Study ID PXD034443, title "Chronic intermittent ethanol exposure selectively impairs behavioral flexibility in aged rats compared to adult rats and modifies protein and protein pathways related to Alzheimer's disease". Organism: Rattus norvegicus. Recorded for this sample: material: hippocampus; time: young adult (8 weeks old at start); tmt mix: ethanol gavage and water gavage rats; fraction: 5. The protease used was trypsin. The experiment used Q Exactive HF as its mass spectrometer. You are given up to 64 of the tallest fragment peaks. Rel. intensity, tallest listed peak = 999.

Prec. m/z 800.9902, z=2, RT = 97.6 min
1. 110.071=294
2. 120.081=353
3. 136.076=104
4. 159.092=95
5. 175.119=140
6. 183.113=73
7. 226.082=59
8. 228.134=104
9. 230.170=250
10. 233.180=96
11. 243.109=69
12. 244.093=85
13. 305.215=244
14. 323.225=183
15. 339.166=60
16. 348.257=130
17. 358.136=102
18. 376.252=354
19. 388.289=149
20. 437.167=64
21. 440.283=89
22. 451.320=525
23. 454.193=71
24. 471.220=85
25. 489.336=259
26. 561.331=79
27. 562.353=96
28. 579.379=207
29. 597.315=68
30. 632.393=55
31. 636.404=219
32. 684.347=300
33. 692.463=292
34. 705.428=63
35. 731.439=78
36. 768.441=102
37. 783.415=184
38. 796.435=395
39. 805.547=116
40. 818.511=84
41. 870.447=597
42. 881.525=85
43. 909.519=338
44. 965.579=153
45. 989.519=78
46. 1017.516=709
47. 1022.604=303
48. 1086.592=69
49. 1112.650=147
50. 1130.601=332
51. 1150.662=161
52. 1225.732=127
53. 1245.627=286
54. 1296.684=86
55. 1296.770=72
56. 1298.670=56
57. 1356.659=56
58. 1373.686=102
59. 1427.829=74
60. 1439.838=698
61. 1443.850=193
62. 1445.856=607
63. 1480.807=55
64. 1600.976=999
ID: (tmtpro)-ALFC(cam)ILQK(tmtpro)
Posterior probability: 99%
Share of listed intensity explained: 44%; Backbone bonds with an ion: 7 of 7; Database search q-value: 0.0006; Observed mass: 1599.966 Da; Termini: one end was not made by the enzyme; Residues whose order the peaks leave open: none
Matched peaks:
1. 110.071=294 = none
2. 120.081=353 = immonium F
3. 136.076=104 = none
4. 159.092=95 = none
5. 175.119=140 = none
6. 183.113=73 = none
7. 226.082=59 = none
8. 228.134=104 = none
9. 230.170=250 = none
10. 233.180=96 = none
11. 243.109=69 = none
12. 244.093=85 = none
13. 305.215=244 = intact tag
14. 323.225=183 = none
15. 339.166=60 = none
16. 348.257=130 = a1
17. 358.136=102 = none
18. 376.252=354 = b1
19. 388.289=149 = none
20. 437.167=64 = none
21. 440.283=89 = none
22. 451.320=525 = y1
23. 454.193=71 = none
24. 471.220=85 = none
25. 489.336=259 = b2
26. 561.331=79 = none
27. 562.353=96 = y2-17
28. 579.379=207 = y2
29. 597.315=68 = none
30. 632.393=55 = none
31. 636.404=219 = b3
32. 684.347=300 = none
33. 692.463=292 = y3
34. 705.428=63 = none
35. 731.439=78 = none
36. 768.441=102 = a4
37. 783.415=184 = none
38. 796.435=395 = b4
39. 805.547=116 = y4
40. 818.511=84 = none
41. 870.447=597 = none
42. 881.525=85 = a5
43. 909.519=338 = b5
44. 965.579=153 = y5
45. 989.519=78 = none
46. 1017.516=709 = none
47. 1022.604=303 = b6
48. 1086.592=69 = none
49. 1112.650=147 = y6
50. 1130.601=332 = none
51. 1150.662=161 = b7
52. 1225.732=127 = y7
53. 1245.627=286 = none
54. 1296.684=86 = none
55. 1296.770=72 = none
56. 1298.670=56 = none
57. 1356.659=56 = none
58. 1373.686=102 = none
59. 1427.829=74 = none
60. 1439.838=698 = none
61. 1443.850=193 = none
62. 1445.856=607 = none
63. 1480.807=55 = none
64. 1600.976=999 = parent